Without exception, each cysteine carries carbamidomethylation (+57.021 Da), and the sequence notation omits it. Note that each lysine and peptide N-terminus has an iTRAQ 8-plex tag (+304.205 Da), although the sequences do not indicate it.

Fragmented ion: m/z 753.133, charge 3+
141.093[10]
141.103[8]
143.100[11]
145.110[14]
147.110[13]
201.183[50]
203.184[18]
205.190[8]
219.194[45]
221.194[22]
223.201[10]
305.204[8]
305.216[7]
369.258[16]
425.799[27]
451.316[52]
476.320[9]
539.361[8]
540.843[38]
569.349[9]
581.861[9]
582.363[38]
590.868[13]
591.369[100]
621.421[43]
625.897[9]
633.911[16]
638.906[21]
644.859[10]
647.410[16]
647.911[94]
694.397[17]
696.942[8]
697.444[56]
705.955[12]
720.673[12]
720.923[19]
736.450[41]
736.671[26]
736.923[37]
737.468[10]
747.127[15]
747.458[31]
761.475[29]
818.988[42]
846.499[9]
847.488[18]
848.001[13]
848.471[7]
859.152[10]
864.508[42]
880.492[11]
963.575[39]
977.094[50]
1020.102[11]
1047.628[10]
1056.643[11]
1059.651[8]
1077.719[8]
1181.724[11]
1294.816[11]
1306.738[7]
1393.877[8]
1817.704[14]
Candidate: KITETIVQDGLK, near certain, 99%
Elemental formula: C80[13C]21H177N24[15N]3O29 | Calculated monoisotopic mass: 2256.3821 Da
Marked peaks: tag ion (305.22), b1^2+ (369.26), b2^2+ (425.80), y1 (451.32), b3^2+ (476.32), b4^2+ (540.84), b5-18^2+ (582.36), b5^2+ (591.37), y3 (621.42), b6-18^2+ (638.91), b6^2+ (647.91), b7^2+ (697.44), y4 (736.45), prec-18^3+ (747.13), prec-17^3+ (747.46), b8^2+ (761.48), b9^2+ (818.99), y5-18 (846.50), b10^2+ (847.49), b10^2+ iso1 (848.00), y5 (864.51), y6 (963.58), b5 (1181.72), b6 (1294.82), y9 (1306.74), b7 (1393.88)

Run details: Derived from Phaeodactylum tricornutum. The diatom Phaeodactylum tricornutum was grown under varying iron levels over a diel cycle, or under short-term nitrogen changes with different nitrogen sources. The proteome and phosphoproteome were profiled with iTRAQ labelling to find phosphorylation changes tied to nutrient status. The sample: material: cells; fraction: fraction 1. Data were collected on LTQ Orbitrap Velos.